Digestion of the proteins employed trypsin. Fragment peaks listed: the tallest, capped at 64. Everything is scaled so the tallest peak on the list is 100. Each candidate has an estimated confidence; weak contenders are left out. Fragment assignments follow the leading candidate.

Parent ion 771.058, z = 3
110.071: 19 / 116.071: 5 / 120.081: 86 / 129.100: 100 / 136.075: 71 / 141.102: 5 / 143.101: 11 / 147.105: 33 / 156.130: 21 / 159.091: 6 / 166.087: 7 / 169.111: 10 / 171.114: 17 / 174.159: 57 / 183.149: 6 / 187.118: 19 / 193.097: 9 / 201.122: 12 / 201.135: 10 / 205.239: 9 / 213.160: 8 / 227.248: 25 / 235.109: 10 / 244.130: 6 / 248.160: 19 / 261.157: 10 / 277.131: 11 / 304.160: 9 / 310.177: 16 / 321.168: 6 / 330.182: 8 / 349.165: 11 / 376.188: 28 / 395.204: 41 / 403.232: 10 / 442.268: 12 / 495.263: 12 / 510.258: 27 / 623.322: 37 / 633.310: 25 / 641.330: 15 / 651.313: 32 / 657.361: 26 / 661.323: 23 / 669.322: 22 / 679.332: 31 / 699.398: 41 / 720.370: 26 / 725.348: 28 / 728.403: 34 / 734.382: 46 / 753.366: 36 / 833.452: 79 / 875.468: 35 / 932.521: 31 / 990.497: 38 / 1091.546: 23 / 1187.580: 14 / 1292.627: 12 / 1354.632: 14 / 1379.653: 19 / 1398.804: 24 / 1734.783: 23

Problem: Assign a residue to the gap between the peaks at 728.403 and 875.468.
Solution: Delta = 147.065; match: phenylalanine (F) (residue mass 147.068).

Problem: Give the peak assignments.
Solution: 310.177: y(2) +YK, 657.361: y(5) +FSL, 728.403: y(6) +A, 875.468: y(7) +F, 990.497: y(8) +D, 1091.546: y(9) +T, 1292.627: y(11) +SN, 1379.653: y(12) +S, 734.382: b(7), 833.452: b(8) +V, 932.521: b(9) +V, 1187.580: y(10)-18, 183.149: a(2), 110.071: immonium H, 120.081: immonium F, 136.075: immonium Y

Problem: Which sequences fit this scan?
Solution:
- LPVHN[+0.9840]TAVVSSNTDFAFSLYK | 90%

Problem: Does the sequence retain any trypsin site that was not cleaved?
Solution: No missed cleavages.